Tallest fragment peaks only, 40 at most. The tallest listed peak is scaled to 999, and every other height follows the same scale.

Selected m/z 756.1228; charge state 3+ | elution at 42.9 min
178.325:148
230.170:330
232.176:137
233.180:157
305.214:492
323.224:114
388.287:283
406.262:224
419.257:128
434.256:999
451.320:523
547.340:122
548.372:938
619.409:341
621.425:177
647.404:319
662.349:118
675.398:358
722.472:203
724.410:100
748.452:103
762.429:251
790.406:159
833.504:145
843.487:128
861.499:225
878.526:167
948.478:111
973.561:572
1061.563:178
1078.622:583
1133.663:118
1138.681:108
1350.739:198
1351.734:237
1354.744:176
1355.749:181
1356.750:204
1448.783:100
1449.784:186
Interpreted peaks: {"434.256": "b1+", "548.372": "y2+", "973.561": "y6+", "451.320": "y1+", "305.214": "whole tag", "675.398": "b3+", "619.409": "y3+", "647.404": "b6++", "762.429": "b4+", "861.499": "b5+", "406.262": "a1+", "833.504": "a5+", "843.487": "b5-H2O+", "547.340": "b2+", "748.452": "y4+"}
Proposed sequence: (+304.21)-ELQSVK(+304.21)PQEAPK(+304.21)
P(correct): 99%
Modifications: a TMTpro tag on the N-terminus, a TMTpro tag on K6 and a TMTpro tag on K12
Molecular formula: C83[13C]21H175N19[15N]6O29
Share of listed intensity explained: 56%
Source protein: G-patch domain and KOW motifs-containing protein (GPKOW, Q92917)
Residues: 56-67
Species: Homo sapiens
Order taken from the database: P7-Q8

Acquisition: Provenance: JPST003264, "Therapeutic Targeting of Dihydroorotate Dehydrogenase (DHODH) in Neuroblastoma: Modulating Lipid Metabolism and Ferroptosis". Sample from Homo sapiens. The study tests whether the multi-kinase inhibitor Regorafenib acts through DHODH inhibition in neuroblastoma. Proteomes of SK-N-BE(2)C cells treated with Regorafenib or DMSO were compared with DHODH shRNA knockdown and LacZ control cells, three biological replicates each. All samples were multiplexed in one TMTpro 18-plex set and fractionated. Digestion protease: trypsin. Which instrument and fragmentation? Orbitrap Fusion Lumos and HCD.